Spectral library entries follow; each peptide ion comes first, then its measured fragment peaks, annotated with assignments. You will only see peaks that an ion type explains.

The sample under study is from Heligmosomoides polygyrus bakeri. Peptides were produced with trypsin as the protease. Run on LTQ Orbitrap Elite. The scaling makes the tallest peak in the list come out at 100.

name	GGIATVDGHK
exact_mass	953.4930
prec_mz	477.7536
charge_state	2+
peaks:
1. 727.373=100 "y7"
2. 709.363=20 "y7-H2O"
3. 656.336=75 "y6"
4. 638.327=7 "y6-H2O"
5. 555.289=28 "y5"
6. 537.280=3 "y5-H2O"
7. 468.748=11 "prec-H2O^2"
8. 456.220=20 "y4"
9. 449.244=4 "y9^2"
10. 420.732=7 "y8^2"
11. 411.726=6 "y8-H2O^2"
12. 382.210=4 "b5-H2O"
13. 364.190=20 "y7^2"
14. 355.185=10 "y7-H2O^2"
15. 341.193=19 "y3"
16. 328.672=6 "y6^2"
17. 299.171=11 "b4"
18. 284.172=7 "y2"
19. 271.176=6 "a4"
20. 228.134=52 "b3"
21. 200.139=11 "a3"
22. 195.087=4 "internal GH"
23. 110.070=5 "Imm-H"
Posterior probability: 0.99